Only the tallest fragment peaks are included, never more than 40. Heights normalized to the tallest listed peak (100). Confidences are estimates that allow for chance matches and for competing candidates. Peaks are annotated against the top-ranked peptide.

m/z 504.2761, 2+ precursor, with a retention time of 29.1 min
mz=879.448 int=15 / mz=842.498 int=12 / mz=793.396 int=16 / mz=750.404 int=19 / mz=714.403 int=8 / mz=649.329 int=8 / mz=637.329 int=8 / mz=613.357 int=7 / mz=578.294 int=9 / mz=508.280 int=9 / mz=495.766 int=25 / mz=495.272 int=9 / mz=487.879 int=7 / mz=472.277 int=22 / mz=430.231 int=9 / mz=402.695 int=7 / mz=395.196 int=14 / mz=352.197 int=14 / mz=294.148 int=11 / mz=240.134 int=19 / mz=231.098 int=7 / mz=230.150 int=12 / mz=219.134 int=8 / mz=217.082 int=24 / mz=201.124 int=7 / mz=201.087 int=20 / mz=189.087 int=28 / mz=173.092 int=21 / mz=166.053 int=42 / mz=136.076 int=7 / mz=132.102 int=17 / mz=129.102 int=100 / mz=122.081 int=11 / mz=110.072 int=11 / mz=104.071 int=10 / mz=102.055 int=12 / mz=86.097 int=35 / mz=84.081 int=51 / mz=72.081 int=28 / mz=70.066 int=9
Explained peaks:
y1+ +M[Oxidation]: 166.053
y2+ +K: 294.148
y3+ +T: 395.196
y4+ +I: 508.280
y6+ +LE: 750.404
y7+ +E: 879.448
b5+: 613.357
b6+ +T: 714.403
b7+ +K: 842.498
b2-H2O+: 240.134
a2+: 230.150
prec-CH4SO++: 472.277
prec-H2O++: 495.272
prec-NH3++: 495.766
immonium K-NH3: 84.081
immonium L/I: 86.097
immonium E: 102.055
Sequence: KELEITKM[Oxidation] - 0.99
Intensity explained: 45%; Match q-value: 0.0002; From protein: Golgin subfamily B member 1 (GOLGB1, Q14789); Precursor neutral mass: 1006.538 Da; Order taken from the database: L3-E4

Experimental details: Material from Homo sapiens was analysed. Recorded for this sample: strain: HMy2.C1R transfected with HLA-B*40:02; material: B lymphoblastoid cells; extract: HLA class I-bound peptides (W6/32 immunoaffinity, acid elution). Keep in mind that nobody digested this sample with a protease before measuring it. Data were collected with HCD fragmentation on Q Exactive.